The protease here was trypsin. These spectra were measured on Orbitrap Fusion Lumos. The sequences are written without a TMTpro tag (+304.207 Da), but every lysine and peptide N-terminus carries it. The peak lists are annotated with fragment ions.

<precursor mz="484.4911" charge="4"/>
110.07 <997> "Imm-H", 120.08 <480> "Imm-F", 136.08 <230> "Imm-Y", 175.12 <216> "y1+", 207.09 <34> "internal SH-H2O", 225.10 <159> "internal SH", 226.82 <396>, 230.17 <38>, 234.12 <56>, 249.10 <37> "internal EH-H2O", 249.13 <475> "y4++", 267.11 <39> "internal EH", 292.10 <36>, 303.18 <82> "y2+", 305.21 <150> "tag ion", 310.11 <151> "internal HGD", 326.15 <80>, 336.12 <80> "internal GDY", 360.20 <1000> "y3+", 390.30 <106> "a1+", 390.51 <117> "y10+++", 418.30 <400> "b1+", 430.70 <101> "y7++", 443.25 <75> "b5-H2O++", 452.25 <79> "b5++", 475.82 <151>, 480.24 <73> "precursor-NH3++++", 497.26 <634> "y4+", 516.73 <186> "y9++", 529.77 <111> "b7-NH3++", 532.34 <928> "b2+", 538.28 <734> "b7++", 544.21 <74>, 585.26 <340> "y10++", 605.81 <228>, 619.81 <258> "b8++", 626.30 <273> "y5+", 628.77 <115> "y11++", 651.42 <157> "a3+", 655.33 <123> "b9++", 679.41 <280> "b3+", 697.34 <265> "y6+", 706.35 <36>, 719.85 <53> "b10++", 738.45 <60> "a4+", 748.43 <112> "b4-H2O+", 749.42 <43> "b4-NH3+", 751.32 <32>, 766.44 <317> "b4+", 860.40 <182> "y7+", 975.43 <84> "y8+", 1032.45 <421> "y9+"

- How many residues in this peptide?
  It contains 14 residues.

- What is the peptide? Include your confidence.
  - LNFSHGDYAEHGQR [99%]

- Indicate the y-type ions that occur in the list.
  y1, y2, y3, y4, y5, y6, y7, y8, y9, y10 and y11.

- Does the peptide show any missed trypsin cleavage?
  No missed cleavages.

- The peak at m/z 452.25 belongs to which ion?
  Ion b5++ is the peak at m/z 452.25: the first 5 residues (LNFSH), charge 2+.